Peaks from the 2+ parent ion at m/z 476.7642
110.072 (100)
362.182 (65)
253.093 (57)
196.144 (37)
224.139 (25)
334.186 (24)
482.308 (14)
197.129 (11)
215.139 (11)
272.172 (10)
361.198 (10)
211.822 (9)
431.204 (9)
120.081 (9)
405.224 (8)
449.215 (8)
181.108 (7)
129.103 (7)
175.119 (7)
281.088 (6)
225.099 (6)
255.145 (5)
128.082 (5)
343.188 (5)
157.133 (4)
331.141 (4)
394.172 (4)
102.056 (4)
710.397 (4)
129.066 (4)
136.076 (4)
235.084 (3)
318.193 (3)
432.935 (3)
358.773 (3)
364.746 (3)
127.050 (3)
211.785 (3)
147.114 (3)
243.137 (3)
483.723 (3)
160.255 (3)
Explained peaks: y1 = 175.119, y2 = 272.172, y4 = 482.308, y6 = 710.397, b2 = 243.137, y2-NH3 = 255.145, a1 = 102.056, a2 = 215.139
Match: ELNNPLPR
Certainty: 90%
Elemental formula: C41H69N13O13 | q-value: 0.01 | Source protein: Cbb3-type cytochrome c oxidase subunit (ccoP, Q0K9A9) | Residues: 54-61 | Residues whose order the peaks leave open: E1-L2, P5-L6

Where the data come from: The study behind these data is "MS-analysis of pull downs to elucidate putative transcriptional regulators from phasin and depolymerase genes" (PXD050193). The biological source of the sample is Cupriavidus necator H16. Promoter pull-down assays with crude protein extracts of a Ralstonia eutropha (Cupriavidus necator) H16-derived PHA copolymer-producing strain were used to find putative transcriptional regulators of the phasin gene phaP1 and the depolymerase genes phaZ3 and phaZ5. Extracts came from the growth phase (24 h, basal PHA) and the PHA-accumulation phase (72 h) on canola oil. Experimental condition: strain: Re2058/pCB113 (derived from H16); material: promoter pull-down eluate from crude protein extract; medium: mineral salts medium with canola oil and urea; treatment: promoter DNA pull-down. Enzyme used for proteolysis: trypsin. Data acquired on Q Exactive HF. These are deconvoluted peaks, so an ion of higher charge, the precursor included, can appear at its 1+ m/z.